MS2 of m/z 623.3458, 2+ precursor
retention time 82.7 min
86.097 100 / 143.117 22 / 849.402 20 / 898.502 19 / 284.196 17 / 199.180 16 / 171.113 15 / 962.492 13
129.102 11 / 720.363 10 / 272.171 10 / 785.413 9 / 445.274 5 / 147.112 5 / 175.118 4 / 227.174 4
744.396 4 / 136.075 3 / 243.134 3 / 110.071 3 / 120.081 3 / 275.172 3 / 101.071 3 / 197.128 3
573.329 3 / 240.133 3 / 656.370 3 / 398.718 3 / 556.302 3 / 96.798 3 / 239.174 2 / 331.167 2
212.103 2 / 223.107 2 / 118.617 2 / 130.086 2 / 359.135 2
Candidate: GLIIEM[Oxidation]QGIQK (99%)
PTMs: oxidation on M6 | Formula: C54H96N14O17S | Calculated monoisotopic mass: 1244.6799 Da | Share of listed intensity explained: 79% | Cleavages seen: 8 of 10 | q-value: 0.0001 | Protein: Phospholipid-transporting ATPase DNF1 (DNF1, P32660) | Protein positions: 822-832 | Neutral mass: 1244.677 Da | Residues whose order the peaks leave open: G1-L2, G8-I9
Interpreted peaks: y1 at 147.11; y2 at 275.17; y4 at 445.27; y5 at 573.33; y6 at 720.36; y7 at 849.40; y8 at 962.49; b2 at 171.11; b3 at 284.20; y1-H2O at 129.10; y1-NH3 at 130.09; y5-NH3 at 556.30; y6-CH4SO at 656.37; y7-CH4SO at 785.41; a2 at 143.12; int(LI-CO) at 199.18; int(LI) at 227.17; int(IE) at 243.13; imm. L/I at 86.10; imm. Q at 101.07

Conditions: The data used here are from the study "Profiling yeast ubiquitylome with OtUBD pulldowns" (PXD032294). The sample was prepared from Saccharomyces cerevisiae. Sample conditions: material: whole cell lysate, affinity pulldown eluate; medium: YPD; time: mid-exponential phase. The proteins underwent trypsin digestion. These spectra were measured on Q Exactive.